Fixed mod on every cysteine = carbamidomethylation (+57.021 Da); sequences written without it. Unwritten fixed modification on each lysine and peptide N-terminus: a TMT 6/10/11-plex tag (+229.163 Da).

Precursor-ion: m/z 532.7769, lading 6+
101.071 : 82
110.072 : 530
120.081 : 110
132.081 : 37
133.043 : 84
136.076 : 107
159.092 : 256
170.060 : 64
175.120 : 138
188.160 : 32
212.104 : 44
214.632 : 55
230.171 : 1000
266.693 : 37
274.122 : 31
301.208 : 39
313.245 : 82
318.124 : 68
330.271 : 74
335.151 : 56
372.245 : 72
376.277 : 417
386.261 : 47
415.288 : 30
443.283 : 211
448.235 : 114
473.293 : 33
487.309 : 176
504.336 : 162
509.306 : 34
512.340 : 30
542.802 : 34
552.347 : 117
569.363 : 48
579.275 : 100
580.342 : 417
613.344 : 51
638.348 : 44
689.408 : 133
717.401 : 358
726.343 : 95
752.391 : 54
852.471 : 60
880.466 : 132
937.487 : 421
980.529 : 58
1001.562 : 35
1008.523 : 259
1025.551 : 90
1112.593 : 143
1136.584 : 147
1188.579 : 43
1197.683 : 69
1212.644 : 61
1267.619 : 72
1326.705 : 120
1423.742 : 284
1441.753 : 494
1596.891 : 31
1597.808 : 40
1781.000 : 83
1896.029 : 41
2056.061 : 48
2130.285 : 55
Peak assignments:
| m/z | ion |
|---|---|
| 175.120 | y1 |
| 335.151 | y2 |
| 448.235 | y3 |
| 579.275 | y4 |
| 726.343 | y5 |
| 1212.644 | y7 |
| 1423.742 | y9 |
| 1781.000 | y10 |
| 1896.029 | y11 |
| 2056.061 | y12 |
| 752.391 | y14(3+) |
| 301.208 | b1 |
| 372.245 | b2 |
| 443.283 | b3 |
| 580.342 | b4 |
| 717.401 | b5 |
| 880.466 | b6 |
| 937.487 | b7 |
| 1008.523 | b8 |
| 1136.584 | b9 |
| 318.124 | y2-NH3 |
| 415.288 | a3 |
| 552.347 | a4 |
| 689.408 | a5 |
| 852.471 | a6 |
| 980.529 | a8 |
| 212.104 | internal PN |
| 274.122 | internal LC |
| 473.293 | internal DK |
| 487.309 | internal KE |
| 569.363 | internal KPN |
| 101.071 | immonium Q |
| 110.072 | immonium H |
| 120.081 | immonium F |
| 133.043 | immonium C(cam) |
| 136.076 | immonium Y |
| 230.171 | whole tag |
Candidate: AAAHHYGAQCDKPNKEFMLCR, high
Intensity explained: 69%; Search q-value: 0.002; Stretches of unproven order: P13-N14, K15-E16

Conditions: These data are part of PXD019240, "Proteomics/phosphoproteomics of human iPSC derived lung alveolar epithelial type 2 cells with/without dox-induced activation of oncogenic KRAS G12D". Source organism: Homo sapiens. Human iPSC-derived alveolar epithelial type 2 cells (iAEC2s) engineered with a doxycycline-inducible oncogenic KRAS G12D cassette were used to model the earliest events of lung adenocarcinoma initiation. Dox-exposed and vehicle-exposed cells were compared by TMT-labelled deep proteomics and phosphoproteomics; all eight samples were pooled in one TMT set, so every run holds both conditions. Sample details: strain: iPSC line with NKX2-1 GFP and SFTPC tdTomato reporters; material: iPSC-derived alveolar epithelial type 2 cells; genotype: doxycycline-inducible KRAS G12D in AAVS1; extract: whole proteome; tmt mix: doxycycline vs vehicle. Proteolytic enzyme: trypsin. What were the spectra measured on? Q Exactive HF-X. Fragments with a clear isotope pattern were recalculated as singly charged ions.